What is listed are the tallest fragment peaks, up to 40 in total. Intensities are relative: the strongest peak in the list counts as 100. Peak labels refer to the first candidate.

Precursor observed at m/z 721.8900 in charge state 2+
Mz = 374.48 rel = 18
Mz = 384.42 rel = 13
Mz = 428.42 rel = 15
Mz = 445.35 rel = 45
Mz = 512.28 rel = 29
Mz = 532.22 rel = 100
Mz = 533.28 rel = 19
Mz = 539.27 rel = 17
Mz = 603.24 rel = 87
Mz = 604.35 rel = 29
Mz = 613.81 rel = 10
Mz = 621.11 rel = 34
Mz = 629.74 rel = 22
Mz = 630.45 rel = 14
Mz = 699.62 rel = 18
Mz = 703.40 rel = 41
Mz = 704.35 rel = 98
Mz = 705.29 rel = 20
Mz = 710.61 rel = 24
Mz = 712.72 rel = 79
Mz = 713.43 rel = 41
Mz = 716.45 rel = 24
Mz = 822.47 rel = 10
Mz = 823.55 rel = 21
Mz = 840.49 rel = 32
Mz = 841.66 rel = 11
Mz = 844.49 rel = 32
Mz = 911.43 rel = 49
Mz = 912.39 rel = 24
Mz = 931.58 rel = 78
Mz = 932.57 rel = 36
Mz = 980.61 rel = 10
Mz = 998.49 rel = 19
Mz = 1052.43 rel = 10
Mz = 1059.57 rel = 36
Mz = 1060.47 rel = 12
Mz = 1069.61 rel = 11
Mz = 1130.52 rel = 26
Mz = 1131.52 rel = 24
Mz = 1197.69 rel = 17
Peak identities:
| m/z | ion |
|---|---|
| 445.35 | y4+ |
| 532.22 | y5+ |
| 603.24 | y6+ |
| 716.45 | y7+ |
| 844.49 | y8+ |
| 931.58 | y9+ |
| 1059.57 | y10+ |
| 1130.52 | y11+ |
| 629.74 | y12++ |
| 384.42 | b4+ |
| 512.28 | b5+ |
| 840.49 | b8+ |
| 911.43 | b9+ |
| 998.49 | b10+ |
| 1069.61 | b11+ |
| 1197.69 | b12+ |
| 822.47 | b8-H2O+ |
| 823.55 | b8-NH3+ |
| 980.61 | b10-H2O+ |
| 1052.43 | b11-NH3+ |
| 712.72 | precursor-H2O++ |
| 533.28 | y5+ 13C |
| 604.35 | y6+ 13C |
| 841.66 | b8+ 13C |
| 912.39 | b9+ 13C |
| 932.57 | y9+ 13C |
| 1060.47 | y10+ 13C |
| 1131.52 | y11+ 13C |
Best candidate: IAQAQSQLASAQAR
Posterior probability: 99%
Modifications: none | Formula: C59H103N21O21 | Calculated mass: 1441.7637 Da | Matched intensity: 72% | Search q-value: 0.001 | Source protein: Slr1207 protein (slr1207, P73357) | Residues: 152-165 | Observed mass: 1441.765 Da | Residues the ladder does not order: I1-A2, A13-R14

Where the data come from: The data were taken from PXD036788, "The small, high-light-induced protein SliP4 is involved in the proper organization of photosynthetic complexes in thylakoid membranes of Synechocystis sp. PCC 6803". Sample source (organism): Synechocystis sp. PCC 6803. The digest was prepared with trypsin. Instrument of acquisition: LTQ Orbitrap Velos. MS2 resolution: low (0.5 m/z tolerance).